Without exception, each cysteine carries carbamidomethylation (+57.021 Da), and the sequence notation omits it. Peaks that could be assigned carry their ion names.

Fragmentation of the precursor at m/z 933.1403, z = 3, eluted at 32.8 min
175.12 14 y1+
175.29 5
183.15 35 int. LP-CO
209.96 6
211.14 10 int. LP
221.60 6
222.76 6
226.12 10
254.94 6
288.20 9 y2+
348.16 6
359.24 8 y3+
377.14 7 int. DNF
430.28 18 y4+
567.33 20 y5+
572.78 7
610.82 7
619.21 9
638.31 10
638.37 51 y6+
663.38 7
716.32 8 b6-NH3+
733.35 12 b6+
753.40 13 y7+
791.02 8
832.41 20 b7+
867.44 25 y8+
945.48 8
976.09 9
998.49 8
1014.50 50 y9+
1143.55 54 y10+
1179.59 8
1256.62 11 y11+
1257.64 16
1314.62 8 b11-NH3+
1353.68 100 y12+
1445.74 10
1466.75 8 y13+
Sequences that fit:
- LDKDNFVKNEQLPIEFNDAHAALR, confident, 99%
PTMs: none
Molecular formula: C124H193N35O39
Mass error: -7.3 ppm
Matched intensity: 76%
Source protein: Uncharacterized protein (Fjoh_0504, A5FMM2)
Protein's organism: Flavobacterium johnsoniae
Observed mass: 2796.399 Da

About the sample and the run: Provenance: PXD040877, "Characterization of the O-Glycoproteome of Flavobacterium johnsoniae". The sample comes from Flavobacterium johnsoniae UW101. Digest: trypsin. Instrument for these spectra: Orbitrap Fusion Lumos.